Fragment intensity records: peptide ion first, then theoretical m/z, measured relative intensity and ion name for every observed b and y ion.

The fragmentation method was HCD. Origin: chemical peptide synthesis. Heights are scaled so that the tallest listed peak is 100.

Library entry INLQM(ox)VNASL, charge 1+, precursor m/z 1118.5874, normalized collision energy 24
616.312 36 b5
650.318 21 y6
715.381 63 b6
778.376 14 y7
829.424 36 b7
891.460 17 y8
900.461 100 b8
987.493 46 b9

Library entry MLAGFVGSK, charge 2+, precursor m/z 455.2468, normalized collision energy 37
147.113 27 y1
234.145 29 y2
245.132 30 b2
291.166 100 y3
316.169 5 b3
390.235 52 y4
537.303 15 y5
594.325 43 y6
665.362 99 y7
778.446 24 y8

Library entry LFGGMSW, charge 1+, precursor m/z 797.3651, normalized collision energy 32
205.097 34 y1
261.160 21 b2
292.129 100 y2
318.181 8 b3
375.203 30 b4
423.170 6 y3
480.191 6 y4
506.243 8 b5
537.213 5 y5
593.275 6 b6
684.281 7 y6

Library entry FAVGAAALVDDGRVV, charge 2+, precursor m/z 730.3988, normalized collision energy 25
217.155 6 y2
219.113 76 b2
318.181 23 b3
373.256 2 y3
375.203 14 b4
430.277 20 y4
446.240 31 b5
472.264 12 y9^2
507.783 1 y10^2
517.277 40 b6
543.301 6 y11^2
545.304 22 y5
571.812 3 y12^2
588.314 40 b7
621.346 35 y13^2
622.325 19 b13^2
656.865 3 y14^2
660.331 75 y6
671.859 15 b14^2
701.398 31 b8
759.400 100 y7
800.466 13 b9
872.484 81 y8
915.493 3 b10
943.521 88 y9
1014.558 76 y10
1030.520 2 b11
1085.595 20 y11
1142.616 73 y12
1241.685 15 y13
1243.643 4 b13
1312.722 1 y14

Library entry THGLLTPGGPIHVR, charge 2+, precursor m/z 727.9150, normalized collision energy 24
175.119 10 y1
239.114 54 b2
274.187 2 y2
296.135 15 b3
409.219 30 b4
411.246 3 y3
522.303 41 b5
608.862 12 y12^2
621.383 2 y5
623.351 47 b6
677.391 14 y13^2
678.405 3 y6
832.479 100 y8
834.447 2 b9
933.526 50 y9
1044.584 2 b11
1046.611 35 y10
1159.695 8 y11
1181.643 2 b12
1216.716 56 y12
1280.711 4 b13

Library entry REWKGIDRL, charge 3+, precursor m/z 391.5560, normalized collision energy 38
132.102 9 y1
286.151 91 b2
288.203 40 y2
329.177 8 b5^2
403.230 53 y3
443.233 5 b7^2
472.230 32 b3
516.314 17 y4
573.336 100 y5
600.325 10 b4
701.430 8 y6

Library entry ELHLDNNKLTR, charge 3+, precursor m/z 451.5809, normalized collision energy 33
175.119 25 y1
195.129 1 y3^2
259.176 5 y4^2
276.167 48 y2
316.198 5 y5^2
373.219 15 y6^2
380.193 16 b3
389.251 100 y3
430.733 16 y7^2
487.275 27 y8^2
493.277 2 b4
517.346 18 y4
555.804 30 y9^2
608.304 3 b5
631.389 5 y5
722.347 3 b6
745.432 7 y6
860.458 13 y7
973.543 6 y8

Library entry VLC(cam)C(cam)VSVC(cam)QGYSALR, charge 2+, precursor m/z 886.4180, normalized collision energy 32
175.119 13 y1
213.160 13 b2
288.203 4 y2
359.240 6 y3
373.190 19 b3
446.272 9 y4
533.221 6 b4
666.357 16 y6
719.321 6 b6
780.342 6 y13^2
794.416 11 y7
954.446 66 y8
1053.515 27 y9
1140.547 100 y10
1239.615 29 y11
1399.646 26 y12
1559.676 11 y13

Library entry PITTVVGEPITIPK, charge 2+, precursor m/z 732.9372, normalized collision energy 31
147.113 22 y1
211.144 65 b2
244.166 100 y2
312.192 64 b3
357.250 15 y3
413.239 38 b4
458.297 13 y4
512.308 25 b5
611.376 23 b6
668.434 50 y6
797.440 30 b8
854.498 72 y8
953.567 92 y9
1052.635 28 y10
1153.683 29 y11
1254.730 65 y12

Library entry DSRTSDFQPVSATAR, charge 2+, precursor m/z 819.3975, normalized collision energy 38
175.119 53 y1
203.066 9 b2
246.156 9 y2
347.204 6 y3
359.167 14 b3
405.175 4 b7^2
418.241 7 y4
460.215 6 b4
469.204 8 b8^2
505.273 15 y5
517.731 3 b9^2
547.247 31 b5
567.265 2 b10^2
604.341 4 y6
662.274 64 b6
701.394 74 y7
718.368 4 y13^2
761.884 100 y14^2
809.342 14 b7
829.453 16 y8
937.401 41 b8
976.521 70 y9
1034.454 1 b9
1091.548 11 y10
1133.522 4 b10
1178.580 18 y11
1220.554 3 b11
1279.628 17 y12
1392.639 2 b13

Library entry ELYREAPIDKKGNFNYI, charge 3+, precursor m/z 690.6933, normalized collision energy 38
132.102 23 y1
243.134 8 b2
295.165 30 y2
381.693 6 b6^2
430.219 9 b7^2
562.298 14 b4
654.851 6 y11^2
672.370 12 b11^2
691.341 33 b5
700.880 13 b12^2
757.902 12 b13^2
762.378 100 b6
831.436 10 b14^2
888.457 14 b15^2
972.515 23 b8
1087.542 78 b9
1215.637 18 b10

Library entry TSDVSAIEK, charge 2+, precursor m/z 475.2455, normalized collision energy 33
147.113 30 y1
189.087 52 b2
276.155 51 y2
304.114 35 b3
389.239 40 y3
403.182 2 b4
460.277 28 y4
547.309 100 y5
561.251 2 b6
646.377 56 y6
761.404 93 y7
848.436 49 y8

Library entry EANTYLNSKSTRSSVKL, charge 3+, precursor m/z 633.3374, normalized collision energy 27
132.102 21 y1
201.087 22 b2
260.197 22 y2
315.130 9 b3
416.178 7 b4
439.259 5 y8^2
503.306 4 y9^2
546.822 12 y10^2
579.241 2 b5
603.844 55 y11^2
605.291 7 b11^2
660.386 96 y12^2
741.917 100 y13^2
790.478 3 y7
792.441 67 y14^2
819.908 9 b15^2
849.463 86 y15^2
877.510 9 y8
883.955 22 b16^2
884.981 19 y16^2
1005.605 3 y9
1092.637 4 y10
1206.680 4 y11

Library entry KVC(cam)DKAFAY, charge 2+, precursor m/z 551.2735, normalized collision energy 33
182.081 100 y1
228.171 16 b2
253.118 69 y2
351.684 8 b6^2
388.201 16 b3
400.187 6 y3
425.218 20 b7^2
460.737 24 b8^2
503.228 35 b4
599.319 12 y5
631.323 31 b5
702.360 55 b6
714.346 10 y6
849.429 31 b7
874.376 61 y7
920.466 16 b8
973.445 22 y8